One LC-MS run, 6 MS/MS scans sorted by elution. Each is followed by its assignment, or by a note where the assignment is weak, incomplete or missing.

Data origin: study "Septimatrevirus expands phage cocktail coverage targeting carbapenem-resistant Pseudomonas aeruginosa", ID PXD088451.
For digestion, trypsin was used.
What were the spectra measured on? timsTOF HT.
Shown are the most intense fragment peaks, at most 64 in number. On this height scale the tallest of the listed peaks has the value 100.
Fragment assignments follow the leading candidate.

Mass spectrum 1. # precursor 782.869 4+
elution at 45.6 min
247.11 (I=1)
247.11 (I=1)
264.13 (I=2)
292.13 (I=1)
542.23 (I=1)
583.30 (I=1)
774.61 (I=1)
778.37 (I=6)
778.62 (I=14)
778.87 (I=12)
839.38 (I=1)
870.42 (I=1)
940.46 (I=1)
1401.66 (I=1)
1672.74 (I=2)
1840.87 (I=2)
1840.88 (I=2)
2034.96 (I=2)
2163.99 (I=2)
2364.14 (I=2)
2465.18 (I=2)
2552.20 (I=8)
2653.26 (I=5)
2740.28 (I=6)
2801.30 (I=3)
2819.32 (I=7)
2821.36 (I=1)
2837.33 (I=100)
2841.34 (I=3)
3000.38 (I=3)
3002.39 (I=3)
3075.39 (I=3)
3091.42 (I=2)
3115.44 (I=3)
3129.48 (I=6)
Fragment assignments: 583.30 = y9^2; 870.42 = y15^2; 1840.87 = y16 +T; 2034.96 = y18 +GH; 2163.99 = y19 +E; 2364.14 = y21 +TV; 2465.18 = y22 +T; 2552.20 = y23 +S; 2653.26 = y24 +T; 2740.28 = y25 +S; 2837.33 = y26 +P; 3000.38 = y27 +Y; 292.13 = b2 +QY; 2819.32 = y26-H2O; 1672.74 = b16-H2O; 264.13 = a2; 778.37 = p-H2O^4; 778.62 = p-NH3^4; 778.87 = p-NH3^4 M+1
First choice: QYPSTSTTVEGHTDSVGTDAYNQK[Carbamidomethyl]LSER
Probability: 30%
Next best: something unlisted (prob. 70%)

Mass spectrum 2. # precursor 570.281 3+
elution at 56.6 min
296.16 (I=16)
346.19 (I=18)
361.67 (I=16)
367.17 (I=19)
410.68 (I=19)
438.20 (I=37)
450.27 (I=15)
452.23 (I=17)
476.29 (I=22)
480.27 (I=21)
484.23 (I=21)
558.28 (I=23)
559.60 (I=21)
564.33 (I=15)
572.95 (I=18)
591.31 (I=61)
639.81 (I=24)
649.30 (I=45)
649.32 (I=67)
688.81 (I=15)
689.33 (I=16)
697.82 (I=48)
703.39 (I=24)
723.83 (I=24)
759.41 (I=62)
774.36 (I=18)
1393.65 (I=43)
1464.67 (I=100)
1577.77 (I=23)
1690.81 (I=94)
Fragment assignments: 476.29 = y4; 591.31 = y5 +D; 296.16 = y5^2; 361.67 = y6^2 +M; 639.81 = y11^2; 1393.65 = y12 +D; 1464.67 = y13 +A; 1577.77 = y14 +L; 410.68 = y7-NH3^2; 688.81 = y12-NH3^2; 723.83 = y13-H2O^2; 484.23 = b9-H2O^2
First choice: ELADGRLDDMDLTSR via the M+2 peak
Probability: 90%
Modifications: none
Formula: C68H115N21O28S
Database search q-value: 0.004

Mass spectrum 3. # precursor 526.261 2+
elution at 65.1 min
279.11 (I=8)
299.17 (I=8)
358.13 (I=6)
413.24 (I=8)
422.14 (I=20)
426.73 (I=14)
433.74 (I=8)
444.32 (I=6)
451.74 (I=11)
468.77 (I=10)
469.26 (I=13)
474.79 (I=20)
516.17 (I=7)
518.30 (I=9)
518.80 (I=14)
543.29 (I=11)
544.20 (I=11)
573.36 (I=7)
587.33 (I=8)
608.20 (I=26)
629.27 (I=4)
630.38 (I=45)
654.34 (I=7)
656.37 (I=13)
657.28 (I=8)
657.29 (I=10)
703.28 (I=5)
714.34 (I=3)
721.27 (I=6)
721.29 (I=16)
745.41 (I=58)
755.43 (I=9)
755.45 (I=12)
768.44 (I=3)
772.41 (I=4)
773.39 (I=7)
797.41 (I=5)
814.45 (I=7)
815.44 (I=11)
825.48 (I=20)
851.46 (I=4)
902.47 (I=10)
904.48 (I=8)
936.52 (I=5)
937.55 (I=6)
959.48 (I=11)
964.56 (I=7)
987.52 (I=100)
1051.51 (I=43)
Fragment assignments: 444.32 = y4; 573.36 = y5 +E; 630.38 = y6 +G; 745.41 = y7 +D; 422.14 = b3 +[Formyl]-MFD; 608.20 = b5 +GE; 721.29 = b6 +L; 703.28 = b6-H2O; 279.11 = a2; 1051.51 = p
First choice: [Formyl]-MFDGELIAK
Probability: 85%
Next best: something unlisted (prob. 15%)
Modifications: formylation on the N-terminus
Formula: C47H74N10O15S
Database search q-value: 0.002
Source protein: Phage protein (A0A6M4B7G0)

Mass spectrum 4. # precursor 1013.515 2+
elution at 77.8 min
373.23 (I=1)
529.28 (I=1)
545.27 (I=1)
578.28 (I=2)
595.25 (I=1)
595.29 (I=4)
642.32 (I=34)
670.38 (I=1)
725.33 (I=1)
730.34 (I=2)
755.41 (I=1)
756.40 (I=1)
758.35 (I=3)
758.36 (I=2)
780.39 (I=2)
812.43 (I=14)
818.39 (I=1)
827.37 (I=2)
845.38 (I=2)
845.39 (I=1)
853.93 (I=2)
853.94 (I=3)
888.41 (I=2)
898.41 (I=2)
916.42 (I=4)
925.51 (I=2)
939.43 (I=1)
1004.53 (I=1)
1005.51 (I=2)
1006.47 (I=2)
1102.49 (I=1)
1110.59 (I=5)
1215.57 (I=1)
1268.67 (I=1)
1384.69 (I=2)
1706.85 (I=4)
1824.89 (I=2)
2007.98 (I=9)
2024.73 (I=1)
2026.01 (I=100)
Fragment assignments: 545.27 = y5; 642.32 = y6 +P; 755.41 = y7 +L; 812.43 = y8 +G; 925.51 = y9 +L; 1110.59 = y11 +GQ; 1268.67 = y13 +SA; 780.39 = y15^2 +QY; 1706.85 = y16 +F; 853.93 = y16^2; 595.29 = b5; 758.35 = b6 +Y; 845.38 = b7 +S; 916.42 = b8 +A; 1384.69 = b13; 827.37 = b7-H2O; 898.41 = b8-H2O; 2026.01 = p
First choice: YGVFQYSAGQLGLPGDPTR
Probability: 99%
Modifications: none
Formula: C92H136N24O28
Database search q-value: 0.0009
Source protein: Virion protein (A0A6M4B745)

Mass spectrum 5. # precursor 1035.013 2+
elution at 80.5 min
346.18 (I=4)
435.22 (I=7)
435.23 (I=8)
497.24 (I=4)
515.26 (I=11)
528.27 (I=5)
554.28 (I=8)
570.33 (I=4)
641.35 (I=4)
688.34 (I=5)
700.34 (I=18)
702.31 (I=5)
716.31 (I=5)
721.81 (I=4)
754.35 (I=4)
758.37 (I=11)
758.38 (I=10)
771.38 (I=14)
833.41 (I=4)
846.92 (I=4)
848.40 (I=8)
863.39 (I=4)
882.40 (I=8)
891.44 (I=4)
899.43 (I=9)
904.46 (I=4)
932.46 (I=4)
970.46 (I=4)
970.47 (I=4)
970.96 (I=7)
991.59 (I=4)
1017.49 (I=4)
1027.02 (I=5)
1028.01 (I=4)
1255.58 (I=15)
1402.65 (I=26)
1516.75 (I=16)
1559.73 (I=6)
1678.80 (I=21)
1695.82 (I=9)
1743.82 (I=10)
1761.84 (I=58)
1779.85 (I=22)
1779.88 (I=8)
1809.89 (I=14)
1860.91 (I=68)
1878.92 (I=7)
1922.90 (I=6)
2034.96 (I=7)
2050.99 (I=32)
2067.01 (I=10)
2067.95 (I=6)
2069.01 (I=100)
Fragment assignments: 554.28 = y5; 515.26 = b5; 700.34 = b7 +NA; 771.38 = b8 +A; 899.43 = b9 +Q; 1255.58 = b12 +NNQ; 1402.65 = b13 +F; 1678.80 = b15 +IY; 1779.85 = b16 +T; 1878.92 = b17 +V; 497.24 = b5-H2O; 754.35 = b8-NH3; 882.40 = b9-NH3; 1761.84 = b16-H2O; 1860.91 = b17-H2O; 2069.01 = p; 435.23 = internal YTVA
First choice: AVSAWNAAQNNQFIYTVAT
Probability: 99%
Modifications: none
Formula: C93H137N25O29
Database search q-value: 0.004
Source protein: Uncharacterized protein (A0A6M4B9K2)

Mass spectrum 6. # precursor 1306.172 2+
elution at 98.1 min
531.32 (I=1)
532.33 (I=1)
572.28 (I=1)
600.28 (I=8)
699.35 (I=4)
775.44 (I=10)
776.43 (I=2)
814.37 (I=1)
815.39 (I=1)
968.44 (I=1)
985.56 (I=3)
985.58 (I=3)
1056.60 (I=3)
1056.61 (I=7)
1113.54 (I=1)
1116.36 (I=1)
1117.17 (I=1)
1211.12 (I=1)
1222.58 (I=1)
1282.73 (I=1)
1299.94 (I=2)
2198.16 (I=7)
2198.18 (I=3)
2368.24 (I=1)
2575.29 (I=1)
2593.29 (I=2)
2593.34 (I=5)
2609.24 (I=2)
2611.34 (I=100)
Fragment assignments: 531.32 = y5; 775.44 = y7 +PF; 985.58 = y9 +PI; 1056.61 = y10 +A; 2198.16 = y21; 2368.24 = y23 +AV; 600.28 = b5; 699.35 = b6 +V; 814.37 = b7 +D; 572.28 = a5; 2611.34 = p
First choice: ENAVWVDGQLTGN[Deamidated]GLAPIPFAELAK
Probability: 65%
Next best: ENAVWVDGQ[Deamidated]LTGNGLAPIPFAELAK (prob. 20%)